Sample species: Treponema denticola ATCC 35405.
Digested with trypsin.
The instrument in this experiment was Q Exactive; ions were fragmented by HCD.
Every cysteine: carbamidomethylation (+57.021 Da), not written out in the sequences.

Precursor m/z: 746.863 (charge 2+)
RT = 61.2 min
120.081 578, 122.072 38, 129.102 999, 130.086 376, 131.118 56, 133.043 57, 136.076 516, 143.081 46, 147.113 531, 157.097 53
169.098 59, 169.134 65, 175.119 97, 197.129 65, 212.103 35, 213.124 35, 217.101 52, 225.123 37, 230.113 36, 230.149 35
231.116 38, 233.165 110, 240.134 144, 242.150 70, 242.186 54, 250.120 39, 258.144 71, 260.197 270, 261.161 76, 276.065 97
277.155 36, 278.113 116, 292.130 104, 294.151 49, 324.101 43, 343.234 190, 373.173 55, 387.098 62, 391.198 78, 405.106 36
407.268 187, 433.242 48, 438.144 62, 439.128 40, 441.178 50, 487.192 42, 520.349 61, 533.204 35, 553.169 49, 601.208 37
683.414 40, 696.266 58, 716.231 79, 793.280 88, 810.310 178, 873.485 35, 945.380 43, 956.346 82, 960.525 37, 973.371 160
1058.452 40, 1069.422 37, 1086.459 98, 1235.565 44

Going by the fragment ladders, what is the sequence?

Precursor m/z 746.863 at 2+ works out to 1491.711 Da neutral mass.

Stepping through the y ions from the C-terminus, beginning from water plus a proton (19.018):
y1 147.113: +128.095 = K
y2 260.197: +113.084 = L/I
y3 407.268: +147.071 = F
y4 520.349: +113.081 = L/I
y5 683.414: +163.065 = Y
y7 960.525: +277.111 = possibly N + Y
Gap from the last y ion to MH+: 532.19 = a stretch that the mass alone does not identify

We read the b series from the N-terminus, starting from a proton (1.007):
b2 258.144: +257.137 = possibly E + K, or R + T
b3 373.173: +115.029 = D
b4 533.204: +160.031 = C(+57.02)
b5 696.266: +163.062 = Y
b6 810.310: +114.044 = N
b7 973.371: +163.061 = Y
b8 1086.459: +113.088 = L/I
From the final b ion to the whole peptide (MH+ minus water): 388.25 = a stretch that the mass alone does not identify

Result: [gap 257.137]DCYNYLFLK, incomplete where a mass is shown. Mass does not tell L from I, so L stands for either.

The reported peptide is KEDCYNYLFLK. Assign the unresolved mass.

257.137: KE, 257.138 by calculation
The peptide's calculated mass is 1491.707 Da.

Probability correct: 99%
Identified fragments: [(147.113, "y1"), (260.197, "y2"), (407.268, "y3"), (520.349, "y4"), (683.414, "y5"), (960.525, "y7"), (258.144, "b2"), (373.173, "b3"), (533.204, "b4"), (696.266, "b5"), (810.310, "b6"), (973.371, "b7"), (487.192, "b7^2"), (1086.459, "b8"), (129.102, "y1-H2O"), (130.086, "y1-NH3"), (242.186, "y2-H2O"), (240.134, "b2-H2O"), (793.280, "b6-NH3"), (956.346, "b7-NH3"), (230.149, "a2"), (945.380, "a7"), (233.165, "int LF-CO"), (250.120, "int YN-CO"), (261.161, "int LF"), (276.065, "int DC"), (277.155, "int YL"), (278.113, "int YN"), (324.101, "int CY"), (387.098, "int EDC-H2O"), (391.198, "int NYL"), (405.106, "int EDC"), (438.144, "int CYN"), (439.128, "int DCY"), (441.178, "int YNY"), (553.169, "int DCYN"), (601.208, "int CYNY"), (120.081, "imm(F)"), (133.043, "imm(C(cam))"), (136.076, "imm(Y)")]